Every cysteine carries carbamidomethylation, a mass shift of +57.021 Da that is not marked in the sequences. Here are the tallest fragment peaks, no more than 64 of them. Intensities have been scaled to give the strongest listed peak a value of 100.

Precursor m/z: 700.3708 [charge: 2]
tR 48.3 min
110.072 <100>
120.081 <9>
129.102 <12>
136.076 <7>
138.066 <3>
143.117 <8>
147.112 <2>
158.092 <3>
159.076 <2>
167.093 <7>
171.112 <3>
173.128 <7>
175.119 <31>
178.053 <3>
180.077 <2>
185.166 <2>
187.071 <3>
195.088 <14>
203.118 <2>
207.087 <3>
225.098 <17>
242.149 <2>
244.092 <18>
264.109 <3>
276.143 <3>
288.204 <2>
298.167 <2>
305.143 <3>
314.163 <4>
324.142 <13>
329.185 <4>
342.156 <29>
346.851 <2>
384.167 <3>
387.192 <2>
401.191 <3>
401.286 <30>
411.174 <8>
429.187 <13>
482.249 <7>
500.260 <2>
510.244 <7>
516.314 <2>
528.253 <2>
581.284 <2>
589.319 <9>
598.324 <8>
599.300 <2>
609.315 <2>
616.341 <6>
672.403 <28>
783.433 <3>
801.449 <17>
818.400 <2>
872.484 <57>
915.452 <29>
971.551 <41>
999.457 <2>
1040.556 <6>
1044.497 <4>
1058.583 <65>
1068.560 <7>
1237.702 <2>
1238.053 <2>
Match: FGHSVAEGVDLIR - almost certain, 99%
PTMs: none
Formula: C62H98N18O19
Matched intensity: 78%
Bond coverage: 10 of 12
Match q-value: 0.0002
Source protein: Two-component system, response regulator RegA (SAMN04488557_0031, A0A1I7MTG7)
Residues: 45-57
Neutral mass: 1398.727 Da
Stretches of unproven order: F1-G2, G8-V9
Ion assignments:
m/z 175.12: y1
m/z 288.20: y2
m/z 401.29: y3
m/z 516.31: y4
m/z 672.40: y6
m/z 801.45: y7
m/z 872.48: y8
m/z 971.55: y9
m/z 1058.58: y10
m/z 598.32: y11(2+)
m/z 342.16: b3
m/z 429.19: b4
m/z 528.25: b5
m/z 999.46: b10
m/z 158.09: y1-NH3
m/z 783.43: y7-H2O
m/z 589.32: y11-H2O(2+)
m/z 324.14: b3-H2O
m/z 411.17: b4-H2O
m/z 510.24: b5-H2O
m/z 581.28: b6-H2O
m/z 314.16: a3
m/z 401.19: a4
m/z 500.26: a5
m/z 143.12: int(VA-CO)
m/z 159.08: int(EG-CO)
m/z 167.09: int(GH-CO)
m/z 171.11: int(VA)
m/z 187.07: int(EG)
m/z 195.09: int(GH)
m/z 207.09: int(HS-H2O)
m/z 225.10: int(HS)
m/z 110.07: immonium H
m/z 120.08: immonium F

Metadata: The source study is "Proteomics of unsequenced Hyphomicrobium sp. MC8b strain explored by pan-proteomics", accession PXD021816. The sample originates from Hyphomicrobium sp. MC8b. Conditions of this sample: strain: MC8b; material: cells; medium: mineral minimal medium; time: exponential phase; genome: PRJEB40967. Proteolysis: trypsin. MS used: Q Exactive HF.